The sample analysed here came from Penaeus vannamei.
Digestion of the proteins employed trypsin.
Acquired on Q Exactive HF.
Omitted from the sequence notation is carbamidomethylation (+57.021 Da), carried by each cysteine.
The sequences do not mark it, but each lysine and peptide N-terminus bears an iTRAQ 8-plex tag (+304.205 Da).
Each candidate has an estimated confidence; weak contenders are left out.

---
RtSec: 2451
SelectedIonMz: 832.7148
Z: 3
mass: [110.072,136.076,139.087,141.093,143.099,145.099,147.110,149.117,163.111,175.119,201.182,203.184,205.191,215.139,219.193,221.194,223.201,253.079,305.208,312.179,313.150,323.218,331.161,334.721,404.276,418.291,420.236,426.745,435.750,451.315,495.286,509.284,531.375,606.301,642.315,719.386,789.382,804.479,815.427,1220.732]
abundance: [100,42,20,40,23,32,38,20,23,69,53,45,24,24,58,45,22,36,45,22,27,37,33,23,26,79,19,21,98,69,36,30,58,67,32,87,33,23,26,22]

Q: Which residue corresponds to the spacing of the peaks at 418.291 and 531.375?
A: A gap of 113.084 fits leucine or isoleucine (L/I), residue mass 113.084.

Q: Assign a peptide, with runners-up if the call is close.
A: LLHSDFANDDCDFGCLHR (99%)

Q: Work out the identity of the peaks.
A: 175.119 y1+ | 312.179 y2+ | 642.315 y5+ | 789.382 y6+ | 418.291 b1+ | 531.375 b2+ | 334.721 b3++ | 435.750 b5++ | 509.284 b6++ | 313.150 y5-NH3++ | 426.745 b5-H2O++ | 110.072 imm H

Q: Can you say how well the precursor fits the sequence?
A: Since the calculated m/z is 832.7161, the error works out to -1.6 ppm.

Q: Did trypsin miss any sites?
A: Zero.

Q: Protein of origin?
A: Alpha-mannosidase (C7M84_021358, A0A3R7QZR3), residues 870 to 887.